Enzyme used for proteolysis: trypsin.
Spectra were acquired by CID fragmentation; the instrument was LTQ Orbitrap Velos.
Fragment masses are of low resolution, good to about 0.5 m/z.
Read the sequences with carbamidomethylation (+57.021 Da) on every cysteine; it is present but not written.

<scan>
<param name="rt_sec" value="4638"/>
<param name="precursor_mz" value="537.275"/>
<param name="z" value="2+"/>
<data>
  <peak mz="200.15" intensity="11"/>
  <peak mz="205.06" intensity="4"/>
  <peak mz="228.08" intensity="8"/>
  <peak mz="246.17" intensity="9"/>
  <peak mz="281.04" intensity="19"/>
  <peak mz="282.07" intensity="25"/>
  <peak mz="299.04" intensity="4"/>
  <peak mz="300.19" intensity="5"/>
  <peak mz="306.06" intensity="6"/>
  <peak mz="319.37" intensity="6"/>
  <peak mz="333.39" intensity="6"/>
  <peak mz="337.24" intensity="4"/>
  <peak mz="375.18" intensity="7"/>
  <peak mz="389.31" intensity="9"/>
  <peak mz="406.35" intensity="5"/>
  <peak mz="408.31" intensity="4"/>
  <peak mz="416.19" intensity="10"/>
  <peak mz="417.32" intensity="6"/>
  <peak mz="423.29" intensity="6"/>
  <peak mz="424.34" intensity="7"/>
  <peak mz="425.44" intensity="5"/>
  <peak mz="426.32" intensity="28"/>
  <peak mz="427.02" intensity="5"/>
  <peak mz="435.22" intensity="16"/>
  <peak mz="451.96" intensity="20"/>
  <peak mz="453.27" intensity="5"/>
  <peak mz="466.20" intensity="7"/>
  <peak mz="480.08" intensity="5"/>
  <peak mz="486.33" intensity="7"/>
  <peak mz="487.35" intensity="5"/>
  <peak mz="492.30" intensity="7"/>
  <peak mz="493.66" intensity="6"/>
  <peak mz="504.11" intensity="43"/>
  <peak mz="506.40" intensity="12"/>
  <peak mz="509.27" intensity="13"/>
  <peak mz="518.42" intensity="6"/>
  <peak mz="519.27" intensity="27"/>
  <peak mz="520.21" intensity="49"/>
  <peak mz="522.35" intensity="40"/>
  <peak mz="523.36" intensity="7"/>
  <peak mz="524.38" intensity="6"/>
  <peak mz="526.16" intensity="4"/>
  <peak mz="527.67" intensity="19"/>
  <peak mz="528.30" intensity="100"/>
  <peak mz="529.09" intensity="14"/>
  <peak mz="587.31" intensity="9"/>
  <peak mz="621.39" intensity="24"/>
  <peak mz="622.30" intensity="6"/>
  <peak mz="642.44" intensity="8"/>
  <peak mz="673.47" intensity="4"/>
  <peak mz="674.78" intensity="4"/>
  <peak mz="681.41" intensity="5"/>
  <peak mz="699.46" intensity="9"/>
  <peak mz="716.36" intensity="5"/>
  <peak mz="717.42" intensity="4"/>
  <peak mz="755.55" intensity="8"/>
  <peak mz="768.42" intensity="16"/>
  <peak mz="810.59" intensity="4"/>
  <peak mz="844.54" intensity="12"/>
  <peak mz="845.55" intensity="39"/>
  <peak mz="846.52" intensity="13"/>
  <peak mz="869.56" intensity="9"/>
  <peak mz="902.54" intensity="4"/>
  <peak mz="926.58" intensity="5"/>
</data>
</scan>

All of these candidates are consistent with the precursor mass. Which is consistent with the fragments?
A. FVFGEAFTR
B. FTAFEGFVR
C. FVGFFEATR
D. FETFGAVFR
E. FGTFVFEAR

Option E. Matched fragment ions of the b and y series: 2 for A, 1 for B, 1 for C, 3 for D and 12 for E.

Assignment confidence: 0.99
Fragment annotation:
m/z 246.17: y2
m/z 375.18: y3
m/z 426.32: y7-H2O^2+
m/z 435.22: b4-H2O or y7^2+
m/z 453.27: b4
m/z 522.35: y4
m/z 523.36: y4 M+1
m/z 528.30: p-H2O^2+
m/z 621.39: y5
m/z 622.30: y5 M+1
m/z 681.41: b6-H2O
m/z 699.46: b6
m/z 768.42: y6
m/z 869.56: y7
m/z 926.58: y8